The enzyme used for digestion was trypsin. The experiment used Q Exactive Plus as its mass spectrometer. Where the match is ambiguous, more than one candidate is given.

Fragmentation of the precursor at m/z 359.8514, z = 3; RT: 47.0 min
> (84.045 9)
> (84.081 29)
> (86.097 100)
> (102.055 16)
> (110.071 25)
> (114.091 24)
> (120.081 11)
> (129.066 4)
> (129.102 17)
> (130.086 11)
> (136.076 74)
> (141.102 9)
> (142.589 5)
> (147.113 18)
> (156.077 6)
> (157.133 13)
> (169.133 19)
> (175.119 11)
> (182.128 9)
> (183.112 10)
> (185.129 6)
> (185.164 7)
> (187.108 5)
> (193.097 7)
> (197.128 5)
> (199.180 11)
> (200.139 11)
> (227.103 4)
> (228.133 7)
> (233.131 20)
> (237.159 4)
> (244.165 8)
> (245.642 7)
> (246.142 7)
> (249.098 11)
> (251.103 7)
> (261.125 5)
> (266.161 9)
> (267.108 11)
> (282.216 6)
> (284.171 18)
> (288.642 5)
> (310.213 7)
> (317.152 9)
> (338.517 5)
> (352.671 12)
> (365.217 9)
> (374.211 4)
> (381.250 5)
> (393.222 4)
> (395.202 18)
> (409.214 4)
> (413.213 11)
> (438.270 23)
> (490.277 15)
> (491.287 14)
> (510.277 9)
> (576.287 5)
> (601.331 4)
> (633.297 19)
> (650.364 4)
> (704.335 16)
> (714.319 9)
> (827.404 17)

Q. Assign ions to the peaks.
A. 84.05 [imm E-H2O]; 84.08 [imm K-NH3]; 86.10 [imm L/I]; 102.06 [imm E]; 110.07 [imm H]; 129.07 [int. AG]; 129.10 [y1-H2O]; 130.09 [y1-NH3]; 136.08 [imm Y]; 142.59 [y2(2+)]; 147.11 [y1]; 157.13 [int. LA-CO]; 185.13 [int. LA]; 197.13 [b2-CH4SO]; 233.13 [a2]; 249.10 [int. EH-H2O]; 261.13 [b2]; 266.16 [y2-H2O]; 267.11 [int. EH]; 284.17 [y2]; 288.64 [y4(2+)]; 310.21 [b3-CH4SO]; 317.15 [y5(2+)]; 338.52 [prec-CH4SO(3+)]; 352.67 [y6(2+)]; 374.21 [b3]; 381.25 [b4-CH4SO]; 395.20 [y3-H2O]; 409.21 [y7(2+)]; 413.21 [y3]; 438.27 [b5-CH4SO]; 601.33 [b6-CH4SO]; 633.30 [y5]; 704.34 [y6]

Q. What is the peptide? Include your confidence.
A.
- M(+15.99)ILAGYEHK, 0.99